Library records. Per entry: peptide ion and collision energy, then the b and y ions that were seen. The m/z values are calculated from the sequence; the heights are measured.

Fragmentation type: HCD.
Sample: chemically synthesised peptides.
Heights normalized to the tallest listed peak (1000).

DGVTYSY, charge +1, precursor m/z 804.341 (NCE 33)
moz = 173.056, y = 130, annotation = b(2)
moz = 182.081, y = 222, annotation = y(1)
moz = 269.113, y = 1000, annotation = y(2)
moz = 272.124, y = 778, annotation = b(3)
moz = 373.172, y = 889, annotation = b(4)
moz = 432.177, y = 130, annotation = y(3)
moz = 533.224, y = 37, annotation = y(4)
moz = 536.235, y = 111, annotation = b(5)
moz = 623.267, y = 93, annotation = b(6)

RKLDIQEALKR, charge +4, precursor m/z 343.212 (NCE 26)
moz = 175.119, y = 444, annotation = y(1)
moz = 199.647, y = 111, annotation = b(3)++
moz = 208.653, y = 111, annotation = y(3)++
moz = 244.171, y = 556, annotation = y(4)++
moz = 257.161, y = 556, annotation = b(4)++
moz = 285.203, y = 444, annotation = b(2)
moz = 303.214, y = 889, annotation = y(2)
moz = 313.703, y = 111, annotation = b(5)++
moz = 372.722, y = 444, annotation = y(6)++
moz = 377.732, y = 333, annotation = b(6)++
moz = 398.287, y = 222, annotation = b(3)
moz = 416.298, y = 1000, annotation = y(3)
moz = 429.264, y = 778, annotation = y(7)++
moz = 442.253, y = 556, annotation = b(7)++
moz = 477.772, y = 222, annotation = b(8)++
moz = 486.777, y = 556, annotation = y(8)++
moz = 487.335, y = 333, annotation = y(4)
moz = 513.314, y = 333, annotation = b(4)
moz = 616.378, y = 444, annotation = y(5)
moz = 744.436, y = 333, annotation = y(6)

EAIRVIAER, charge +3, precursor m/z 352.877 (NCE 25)
moz = 175.119, y = 160, annotation = y(1)
moz = 201.087, y = 30, annotation = b(2)
moz = 304.162, y = 90, annotation = y(2)
moz = 372.230, y = 330, annotation = y(6)++
moz = 375.199, y = 1000, annotation = y(3)
moz = 428.772, y = 220, annotation = y(7)++
moz = 464.290, y = 110, annotation = y(8)++
moz = 488.283, y = 170, annotation = y(4)
moz = 569.341, y = 20, annotation = b(5)
moz = 587.351, y = 40, annotation = y(5)

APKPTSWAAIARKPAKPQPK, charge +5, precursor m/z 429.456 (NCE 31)
moz = 147.113, y = 619, annotation = y(1)
moz = 169.097, y = 143, annotation = b(2)
moz = 235.142, y = 131, annotation = y(4)++
moz = 244.166, y = 917, annotation = y(2)
moz = 248.150, y = 24, annotation = b(5)++
moz = 297.192, y = 167, annotation = b(3)
moz = 372.224, y = 48, annotation = y(3)
moz = 374.237, y = 95, annotation = y(10)+++
moz = 383.235, y = 143, annotation = y(7)++
moz = 384.706, y = 48, annotation = b(7)++
moz = 394.245, y = 24, annotation = b(4)
moz = 411.931, y = 369, annotation = y(11)+++
moz = 435.610, y = 786, annotation = y(12)+++
moz = 447.282, y = 24, annotation = y(8)++
moz = 459.289, y = 1000, annotation = y(13)+++
moz = 469.277, y = 548, annotation = y(4)
moz = 495.293, y = 107, annotation = b(5)
moz = 516.300, y = 107, annotation = b(15)+++
moz = 521.316, y = 107, annotation = y(14)+++
moz = 525.333, y = 83, annotation = y(9)++
moz = 560.851, y = 643, annotation = y(10)++
moz = 582.325, y = 274, annotation = b(6)
moz = 597.372, y = 83, annotation = y(5)
moz = 616.360, y = 464, annotation = y(17)+++
moz = 617.393, y = 714, annotation = y(11)++
moz = 652.912, y = 917, annotation = y(12)++
moz = 659.058, y = 36, annotation = y(18)+++
moz = 666.386, y = 83, annotation = b(19)+++
moz = 668.409, y = 48, annotation = y(6)
moz = 688.430, y = 667, annotation = y(13)++
moz = 689.901, y = 95, annotation = b(13)++
moz = 768.404, y = 60, annotation = b(7)
moz = 781.470, y = 131, annotation = y(14)++
moz = 824.986, y = 262, annotation = y(15)++
moz = 875.510, y = 202, annotation = y(16)++
moz = 893.557, y = 48, annotation = y(8)

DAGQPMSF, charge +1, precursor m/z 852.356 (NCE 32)
moz = 166.086, y = 30, annotation = y(1)
moz = 187.071, y = 280, annotation = b(2)
moz = 244.093, y = 120, annotation = b(3)
moz = 253.118, y = 250, annotation = y(2)
moz = 372.151, y = 110, annotation = b(4)
moz = 384.159, y = 120, annotation = y(3)
moz = 469.204, y = 80, annotation = b(5)
moz = 481.212, y = 1000, annotation = y(4)
moz = 600.245, y = 50, annotation = b(6)
moz = 687.277, y = 30, annotation = b(7)